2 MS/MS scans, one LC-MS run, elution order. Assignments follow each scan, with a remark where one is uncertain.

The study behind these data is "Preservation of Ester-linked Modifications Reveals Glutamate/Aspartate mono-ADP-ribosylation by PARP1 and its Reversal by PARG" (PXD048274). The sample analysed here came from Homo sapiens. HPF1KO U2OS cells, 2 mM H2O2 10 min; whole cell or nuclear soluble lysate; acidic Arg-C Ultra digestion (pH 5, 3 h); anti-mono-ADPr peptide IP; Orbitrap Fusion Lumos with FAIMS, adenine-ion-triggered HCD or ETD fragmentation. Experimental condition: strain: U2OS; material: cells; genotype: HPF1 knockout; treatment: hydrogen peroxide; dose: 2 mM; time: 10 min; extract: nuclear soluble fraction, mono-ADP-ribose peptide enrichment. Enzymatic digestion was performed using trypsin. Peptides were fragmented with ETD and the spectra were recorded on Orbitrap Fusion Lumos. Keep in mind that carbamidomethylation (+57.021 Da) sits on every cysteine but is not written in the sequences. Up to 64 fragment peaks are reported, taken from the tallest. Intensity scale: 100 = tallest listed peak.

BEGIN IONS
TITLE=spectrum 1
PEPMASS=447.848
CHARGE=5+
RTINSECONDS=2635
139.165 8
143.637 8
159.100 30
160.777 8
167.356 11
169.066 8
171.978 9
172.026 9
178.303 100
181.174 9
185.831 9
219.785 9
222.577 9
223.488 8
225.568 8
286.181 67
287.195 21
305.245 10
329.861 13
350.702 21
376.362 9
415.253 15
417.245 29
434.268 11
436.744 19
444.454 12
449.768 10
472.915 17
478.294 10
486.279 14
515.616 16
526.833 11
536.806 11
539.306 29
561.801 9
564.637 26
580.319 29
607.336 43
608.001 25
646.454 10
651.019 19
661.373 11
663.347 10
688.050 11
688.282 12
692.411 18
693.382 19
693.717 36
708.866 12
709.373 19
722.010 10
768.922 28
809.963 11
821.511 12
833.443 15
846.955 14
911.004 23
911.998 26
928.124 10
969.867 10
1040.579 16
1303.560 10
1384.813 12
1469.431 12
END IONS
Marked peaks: nothing assigned
Peptide call: no reliable match

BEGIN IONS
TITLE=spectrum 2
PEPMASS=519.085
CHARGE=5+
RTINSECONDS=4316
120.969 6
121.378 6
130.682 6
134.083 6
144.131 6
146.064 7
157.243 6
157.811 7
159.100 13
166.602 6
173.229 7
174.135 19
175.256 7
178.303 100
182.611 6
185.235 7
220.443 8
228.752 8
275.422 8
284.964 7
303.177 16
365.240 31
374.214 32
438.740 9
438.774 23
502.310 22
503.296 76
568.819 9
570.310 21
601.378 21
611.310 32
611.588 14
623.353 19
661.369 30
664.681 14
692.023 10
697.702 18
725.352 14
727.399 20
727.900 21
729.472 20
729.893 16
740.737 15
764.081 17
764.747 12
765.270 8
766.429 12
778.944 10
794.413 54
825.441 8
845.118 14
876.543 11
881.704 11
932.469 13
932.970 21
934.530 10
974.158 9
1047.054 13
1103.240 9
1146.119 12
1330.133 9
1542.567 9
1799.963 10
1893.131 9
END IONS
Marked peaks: nothing assigned
Peptide call: unidentified